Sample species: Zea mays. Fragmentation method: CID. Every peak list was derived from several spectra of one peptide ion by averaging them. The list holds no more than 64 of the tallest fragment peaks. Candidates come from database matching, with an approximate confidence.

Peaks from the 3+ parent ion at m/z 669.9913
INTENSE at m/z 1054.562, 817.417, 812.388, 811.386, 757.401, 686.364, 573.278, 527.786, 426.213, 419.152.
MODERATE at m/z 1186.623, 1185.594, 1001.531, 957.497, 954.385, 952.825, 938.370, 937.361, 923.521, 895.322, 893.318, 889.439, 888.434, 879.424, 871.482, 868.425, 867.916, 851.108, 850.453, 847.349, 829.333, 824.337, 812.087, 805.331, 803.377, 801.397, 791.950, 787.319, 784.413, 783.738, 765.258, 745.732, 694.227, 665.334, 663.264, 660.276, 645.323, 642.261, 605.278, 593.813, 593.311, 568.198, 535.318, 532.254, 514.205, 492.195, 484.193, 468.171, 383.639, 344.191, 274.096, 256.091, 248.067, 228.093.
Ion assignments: 256.091 is b3-H2O, 274.096 is b3, 426.213 is y4, 484.193 is b5-H2O, 527.786 is y10 2+, 573.278 is y5, 593.311 is y11 2+, 593.813 is y11 2+ 13C, 642.261 is b7-H2O, 660.276 is b7, 686.364 is y6, 757.401 is y7, 805.331 is b8-H2O, 811.386 is y15 2+, 867.916 is y16 2+, 868.425 is y16 2+ 13C, 954.385 is b9, 957.497 is y9, 1054.562 is y10, 1185.594 is y11
Proposed sequence: DGTLDGTYMPSLALFGGHR
Chance of being right: 0.99
PTMs: none | Theoretical neutral mass: 2006.9520 Da